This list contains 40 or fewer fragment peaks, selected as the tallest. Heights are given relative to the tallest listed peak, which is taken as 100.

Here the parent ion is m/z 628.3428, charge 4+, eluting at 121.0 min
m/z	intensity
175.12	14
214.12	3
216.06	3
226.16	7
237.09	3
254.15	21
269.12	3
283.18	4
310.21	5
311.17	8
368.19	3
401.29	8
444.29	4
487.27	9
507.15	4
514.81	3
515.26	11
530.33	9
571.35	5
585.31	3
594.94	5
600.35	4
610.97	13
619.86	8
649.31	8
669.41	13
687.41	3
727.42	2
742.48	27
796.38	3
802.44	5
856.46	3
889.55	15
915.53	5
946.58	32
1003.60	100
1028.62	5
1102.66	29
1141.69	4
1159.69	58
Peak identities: 175.12 is y1 | 669.41 is y12++ | 649.31 is b5 | 571.35 is y10++ | 802.44 is y7 | 1028.62 is y9 | 915.53 is y8 | 1141.69 is y10 | 444.29 is y4 | 796.38 is b6 | 687.41 is y6 | 514.81 is y9++ | 585.31 is b5-CH4SO
Candidate: RM[+15.9949]PTFFETFPVLLLDKDGIVR
Match probability: 99%
Modifications: oxidation on M2
Formula: C117H184N28O31S
Precursor error: +0.7 ppm
Share of listed intensity explained: 16%
From protein: Photosystem II CP47 reaction center protein (psbB, P37255)
Protein's organism: Chlamydomonas reinhardtii
Residues the ladder does not order: R1-F5, E7-F9, P10-V11, K16-D17, G18-V20

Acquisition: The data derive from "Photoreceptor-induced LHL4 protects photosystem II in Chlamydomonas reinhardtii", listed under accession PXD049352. The material is from Chlamydomonas reinhardtii. Mildly lysed cells crosslinked with DMTMM, thylakoids purified and separated by BN-PAGE; LHL4 bands excised, re-crosslinked, in-gel digested; 180 min LC gradient, Orbitrap Exploris 480, stepped HCD, charge 3-8. The protein sample was treated with trypsin for digestion. Which instrument? Orbitrap Exploris 480.